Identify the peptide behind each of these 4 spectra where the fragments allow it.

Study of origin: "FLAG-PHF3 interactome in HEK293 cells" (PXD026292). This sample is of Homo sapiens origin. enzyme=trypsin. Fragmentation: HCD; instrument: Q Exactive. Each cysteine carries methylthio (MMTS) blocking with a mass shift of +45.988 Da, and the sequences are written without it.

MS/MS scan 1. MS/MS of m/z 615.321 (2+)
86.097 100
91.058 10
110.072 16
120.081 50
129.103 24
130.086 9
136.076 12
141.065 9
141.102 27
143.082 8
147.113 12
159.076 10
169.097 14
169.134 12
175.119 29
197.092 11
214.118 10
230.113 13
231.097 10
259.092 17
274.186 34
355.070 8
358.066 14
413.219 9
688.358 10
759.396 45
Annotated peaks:
mz,ion
175.119,y1
274.186,y2
688.358,y6
759.396,y7
259.092,b2
231.097,a2
143.082,int(AA)
86.097,L/I immonium
Best candidate: EELVAAVEDVR
Assignment confidence: 80%

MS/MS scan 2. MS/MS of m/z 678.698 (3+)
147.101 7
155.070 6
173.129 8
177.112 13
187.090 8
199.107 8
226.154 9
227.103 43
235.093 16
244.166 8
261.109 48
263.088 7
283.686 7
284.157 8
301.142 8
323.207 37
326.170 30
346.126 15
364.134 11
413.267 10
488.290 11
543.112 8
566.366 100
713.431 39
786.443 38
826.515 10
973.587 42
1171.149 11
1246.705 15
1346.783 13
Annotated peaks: none
Best candidate: no peptide assigned

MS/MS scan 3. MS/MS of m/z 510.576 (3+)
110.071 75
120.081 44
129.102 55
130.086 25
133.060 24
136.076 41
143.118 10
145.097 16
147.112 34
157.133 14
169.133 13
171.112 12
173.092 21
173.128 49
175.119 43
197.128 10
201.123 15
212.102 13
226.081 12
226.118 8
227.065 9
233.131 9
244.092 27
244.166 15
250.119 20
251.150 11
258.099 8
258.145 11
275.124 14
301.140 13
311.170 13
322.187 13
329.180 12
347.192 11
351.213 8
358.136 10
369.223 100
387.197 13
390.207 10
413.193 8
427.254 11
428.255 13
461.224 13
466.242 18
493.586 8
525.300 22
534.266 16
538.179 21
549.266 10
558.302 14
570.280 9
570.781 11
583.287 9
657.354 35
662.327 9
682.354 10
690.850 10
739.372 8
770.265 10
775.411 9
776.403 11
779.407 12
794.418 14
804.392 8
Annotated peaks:
mz,ion
147.112,y1
347.192,y3
244.092,b2
129.102,y1-H2O
130.086,y1-NH3
258.145,y2-H2O
329.180,y3-H2O
226.081,b2-H2O
227.065,b2-NH3
Best candidate: NEWDPIIEWAEK
Assignment confidence: 45%

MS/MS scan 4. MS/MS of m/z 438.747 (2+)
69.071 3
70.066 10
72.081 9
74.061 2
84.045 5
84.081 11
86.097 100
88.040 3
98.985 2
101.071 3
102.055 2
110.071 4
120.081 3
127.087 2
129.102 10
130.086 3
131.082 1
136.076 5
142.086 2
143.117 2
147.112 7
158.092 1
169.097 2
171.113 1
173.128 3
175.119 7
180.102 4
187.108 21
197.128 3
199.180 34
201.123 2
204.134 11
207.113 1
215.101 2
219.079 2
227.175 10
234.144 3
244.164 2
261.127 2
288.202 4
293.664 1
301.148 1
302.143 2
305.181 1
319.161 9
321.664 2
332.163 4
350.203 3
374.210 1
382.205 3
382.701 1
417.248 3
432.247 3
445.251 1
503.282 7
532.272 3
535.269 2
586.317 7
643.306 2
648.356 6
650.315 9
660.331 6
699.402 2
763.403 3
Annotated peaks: none
Best candidate: no reliable match